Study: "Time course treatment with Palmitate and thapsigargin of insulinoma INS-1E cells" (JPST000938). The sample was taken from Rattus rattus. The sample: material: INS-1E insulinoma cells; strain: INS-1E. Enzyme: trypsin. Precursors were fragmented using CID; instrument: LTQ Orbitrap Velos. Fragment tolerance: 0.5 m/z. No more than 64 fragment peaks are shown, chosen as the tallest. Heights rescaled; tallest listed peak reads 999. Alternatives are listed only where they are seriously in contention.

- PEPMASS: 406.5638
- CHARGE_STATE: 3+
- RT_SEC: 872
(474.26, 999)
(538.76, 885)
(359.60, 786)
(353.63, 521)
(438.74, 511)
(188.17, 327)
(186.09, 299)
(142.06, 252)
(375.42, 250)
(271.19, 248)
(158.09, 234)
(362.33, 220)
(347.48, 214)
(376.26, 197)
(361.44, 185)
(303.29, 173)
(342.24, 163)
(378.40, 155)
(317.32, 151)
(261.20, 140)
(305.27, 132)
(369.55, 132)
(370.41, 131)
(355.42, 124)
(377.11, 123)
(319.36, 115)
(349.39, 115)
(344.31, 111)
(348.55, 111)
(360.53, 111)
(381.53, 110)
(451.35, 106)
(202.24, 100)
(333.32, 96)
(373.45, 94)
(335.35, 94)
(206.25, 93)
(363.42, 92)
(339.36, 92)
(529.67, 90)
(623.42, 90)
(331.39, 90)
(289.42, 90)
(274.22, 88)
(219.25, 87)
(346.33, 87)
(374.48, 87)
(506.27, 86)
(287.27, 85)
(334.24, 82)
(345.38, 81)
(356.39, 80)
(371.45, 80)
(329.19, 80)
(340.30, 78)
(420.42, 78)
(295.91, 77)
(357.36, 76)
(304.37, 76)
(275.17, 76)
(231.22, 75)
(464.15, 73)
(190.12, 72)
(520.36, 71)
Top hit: (+42.01)-VEADRPGK(+304.21)
Posterior probability: 99%
Molecular formula: C45[13C]7H88N15[15N]O17
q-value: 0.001
Measured neutral mass: 1216.670 Da
Order not fixed by the main ion series: R5-G7
Interpreted peaks:
m/z 451.35: y1
m/z 381.53: y4++
m/z 438.74: y5++
m/z 474.26: y6++
m/z 538.76: y7++
m/z 359.60: y7+++
m/z 142.06: b1
m/z 271.19: b2
m/z 342.24: b3